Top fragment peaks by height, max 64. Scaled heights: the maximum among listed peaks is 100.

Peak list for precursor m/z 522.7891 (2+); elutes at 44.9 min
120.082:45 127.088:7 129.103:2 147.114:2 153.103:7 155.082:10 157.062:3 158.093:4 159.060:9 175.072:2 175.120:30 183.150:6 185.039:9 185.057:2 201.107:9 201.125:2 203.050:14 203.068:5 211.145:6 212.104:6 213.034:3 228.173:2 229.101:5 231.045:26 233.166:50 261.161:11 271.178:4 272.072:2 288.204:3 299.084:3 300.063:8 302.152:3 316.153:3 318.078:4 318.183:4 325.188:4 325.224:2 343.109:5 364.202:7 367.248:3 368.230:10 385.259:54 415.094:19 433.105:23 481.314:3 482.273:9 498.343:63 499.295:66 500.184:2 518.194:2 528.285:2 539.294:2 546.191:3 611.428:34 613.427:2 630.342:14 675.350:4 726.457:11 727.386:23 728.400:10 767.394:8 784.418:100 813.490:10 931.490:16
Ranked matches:
  IFGPMPNLR	95%
Formula: C48H77N13O11S
Precursor error: +4.8 ppm
Matched intensity: 42%
Bond coverage: 6 of 8
Source protein: Leucine-rich repeat-containing protein 15 (LRRC15, Q8TF66)
Location: 288-296
Taxon: Homo sapiens
Observed mass: 1043.564 Da
Residues the ladder does not order: M5-N7
Ion assignments: 120.082 [imm(F)], 127.088 [internal GP-CO], 155.082 [internal GP], 158.093 [y1-NH3], 175.120 [y1], 201.107 [internal PM-CO], 212.104 [internal PN], 229.101 [internal PM], 233.166 [a2], 261.161 [b2], 271.178 [y2-NH3], 288.204 [y2], 302.152 [internal FGP], 318.183 [b3], 325.188 [internal PNL], 364.202 [y6++], 482.273 [y4-NH3], 630.342 [y5], 767.394 [y7-NH3], 784.418 [y7], 931.490 [y8]

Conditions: The sample was taken from Homo sapiens. Peptides were fragmented with HCD.